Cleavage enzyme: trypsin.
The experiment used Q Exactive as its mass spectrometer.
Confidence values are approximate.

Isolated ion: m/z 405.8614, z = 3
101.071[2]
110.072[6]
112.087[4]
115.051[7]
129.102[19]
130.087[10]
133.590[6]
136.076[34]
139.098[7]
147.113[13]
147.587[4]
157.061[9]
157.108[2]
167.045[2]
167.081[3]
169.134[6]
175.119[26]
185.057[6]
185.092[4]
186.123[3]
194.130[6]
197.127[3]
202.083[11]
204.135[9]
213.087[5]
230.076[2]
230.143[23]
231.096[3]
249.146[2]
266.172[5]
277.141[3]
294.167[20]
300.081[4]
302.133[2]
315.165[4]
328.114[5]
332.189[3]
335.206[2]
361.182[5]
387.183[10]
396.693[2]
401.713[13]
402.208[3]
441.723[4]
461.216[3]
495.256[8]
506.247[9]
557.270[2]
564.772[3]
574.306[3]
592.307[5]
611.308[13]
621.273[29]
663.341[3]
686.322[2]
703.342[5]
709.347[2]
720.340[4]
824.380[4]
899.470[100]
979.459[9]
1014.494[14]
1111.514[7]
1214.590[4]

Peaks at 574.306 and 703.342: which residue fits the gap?
Observed difference: 129.036. Matching residue: glutamate (E). Residue mass: 129.043.

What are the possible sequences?
SNDPVEDQRR, probability 99%

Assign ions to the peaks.
mz,ion
101.07,imm Q
112.09,imm R-NH3
157.11,y1-H2O
169.13,int PV-CO
175.12,y1
185.06,b2-NH3
185.09,int DP-CO
197.13,int PV
202.08,b2
213.09,int DP
230.08,int ND
230.14,y3 2+
300.08,b3-NH3
401.71,y6 2+
441.72,y7-NH3 2+
564.77,y9 2+
574.31,y4
686.32,y5-NH3
703.34,y5
899.47,y7
1014.49,y8
1111.51,y9-NH3

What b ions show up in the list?
b2.

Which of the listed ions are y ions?
y1, y3, y4, y5, y6, y7, y8 and y9.

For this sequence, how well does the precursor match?
theoretical_mz=405.8619; error=-1.3 ppm.

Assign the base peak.
m/z 899.470, ion y7, the last 7 residues (PVEDQRR), charge 1+.